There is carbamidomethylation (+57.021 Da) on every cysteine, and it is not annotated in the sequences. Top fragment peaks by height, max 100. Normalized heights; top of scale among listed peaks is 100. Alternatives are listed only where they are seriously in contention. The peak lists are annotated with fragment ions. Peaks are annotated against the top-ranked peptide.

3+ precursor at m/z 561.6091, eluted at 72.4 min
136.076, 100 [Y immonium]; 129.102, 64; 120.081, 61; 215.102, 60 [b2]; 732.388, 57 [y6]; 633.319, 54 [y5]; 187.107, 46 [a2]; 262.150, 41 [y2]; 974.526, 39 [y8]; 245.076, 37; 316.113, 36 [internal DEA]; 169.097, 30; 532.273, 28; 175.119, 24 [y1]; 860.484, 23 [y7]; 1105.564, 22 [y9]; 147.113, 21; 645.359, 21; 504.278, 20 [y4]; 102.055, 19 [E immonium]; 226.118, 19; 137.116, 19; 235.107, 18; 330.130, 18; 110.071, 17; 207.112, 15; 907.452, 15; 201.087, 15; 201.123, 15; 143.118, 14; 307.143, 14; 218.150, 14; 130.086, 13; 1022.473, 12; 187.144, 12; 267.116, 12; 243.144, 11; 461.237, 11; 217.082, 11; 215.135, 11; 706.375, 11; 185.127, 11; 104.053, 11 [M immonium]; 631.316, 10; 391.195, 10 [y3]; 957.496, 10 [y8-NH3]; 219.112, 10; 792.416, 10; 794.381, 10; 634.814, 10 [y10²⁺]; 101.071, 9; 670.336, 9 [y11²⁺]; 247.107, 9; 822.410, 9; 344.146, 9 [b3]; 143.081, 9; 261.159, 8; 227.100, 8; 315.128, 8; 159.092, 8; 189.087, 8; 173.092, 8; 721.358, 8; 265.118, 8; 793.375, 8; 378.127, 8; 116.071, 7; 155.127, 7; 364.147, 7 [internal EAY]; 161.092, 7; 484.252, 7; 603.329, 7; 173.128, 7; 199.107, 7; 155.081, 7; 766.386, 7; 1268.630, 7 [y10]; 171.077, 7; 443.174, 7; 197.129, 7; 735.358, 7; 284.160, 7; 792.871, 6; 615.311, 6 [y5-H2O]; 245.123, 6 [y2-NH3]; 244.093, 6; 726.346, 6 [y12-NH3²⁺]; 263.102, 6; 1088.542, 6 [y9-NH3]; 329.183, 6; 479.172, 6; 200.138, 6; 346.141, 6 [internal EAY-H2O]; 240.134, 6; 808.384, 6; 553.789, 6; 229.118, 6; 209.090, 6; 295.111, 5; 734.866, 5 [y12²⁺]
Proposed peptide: VDEAYMNKVELESR
Reliability: 0.99
Modified residues: none
Monoisotopic mass: 1681.7981 Da
Precursor error: +4.4 ppm
Intensity explained: 42%
Bonds covered: 12 of 13
Measured neutral mass: 1681.805 Da
Order taken from the database: V1-D2

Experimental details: Sample species: Homo sapiens. Sample details: material: breast tumour tissue (FFPE) spiked with super-SILAC mix. Fragmentation was done with HCD.